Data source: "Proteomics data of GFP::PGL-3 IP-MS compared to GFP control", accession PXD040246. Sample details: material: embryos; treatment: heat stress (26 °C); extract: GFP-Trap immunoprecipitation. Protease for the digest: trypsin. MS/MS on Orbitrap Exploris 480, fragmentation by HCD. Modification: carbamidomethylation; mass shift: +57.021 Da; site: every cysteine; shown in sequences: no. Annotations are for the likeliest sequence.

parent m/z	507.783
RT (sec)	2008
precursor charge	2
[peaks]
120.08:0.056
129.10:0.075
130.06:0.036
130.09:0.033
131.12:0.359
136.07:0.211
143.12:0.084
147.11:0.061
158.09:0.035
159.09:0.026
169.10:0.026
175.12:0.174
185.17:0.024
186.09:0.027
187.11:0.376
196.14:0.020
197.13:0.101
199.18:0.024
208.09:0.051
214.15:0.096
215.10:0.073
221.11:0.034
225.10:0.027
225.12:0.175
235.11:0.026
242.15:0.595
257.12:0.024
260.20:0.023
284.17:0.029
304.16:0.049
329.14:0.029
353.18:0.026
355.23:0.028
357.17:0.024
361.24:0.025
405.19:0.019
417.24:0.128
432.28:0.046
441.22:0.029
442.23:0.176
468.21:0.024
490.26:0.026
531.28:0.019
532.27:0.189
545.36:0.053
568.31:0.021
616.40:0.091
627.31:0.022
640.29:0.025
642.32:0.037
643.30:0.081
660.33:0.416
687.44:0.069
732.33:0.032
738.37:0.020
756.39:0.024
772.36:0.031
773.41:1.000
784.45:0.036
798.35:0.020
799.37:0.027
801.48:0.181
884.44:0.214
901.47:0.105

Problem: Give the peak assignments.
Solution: 175.12 is y1; 304.16 is y2; 417.24 is y3; 532.27 is y4; 660.33 is y5; 773.41 is y6; 901.47 is y7; 242.15 is b2; 355.23 is b3; 158.09 is y1-NH3; 642.32 is y5-H2O; 643.30 is y5-NH3; 756.39 is y6-NH3; 884.44 is y7-NH3; 442.23 is y7-H2O²⁺; 225.12 is b2-NH3; 214.15 is a2; 357.17 is int(IQD)

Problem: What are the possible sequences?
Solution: LQIQDLER (confident)

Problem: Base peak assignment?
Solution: The peak at m/z 773.41 is assigned to y6, which represents the last 6 residues (IQDLER), charge 1+.

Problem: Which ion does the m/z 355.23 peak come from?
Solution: m/z 355.23 is b3: the first 3 residues (LQI), charge 1+.

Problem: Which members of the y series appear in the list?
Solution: y1, y2, y3, y4, y5, y6 and y7.

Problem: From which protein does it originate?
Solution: Uncharacterized protein (CELE_K04G2.10, Q21229), residues 48 to 55.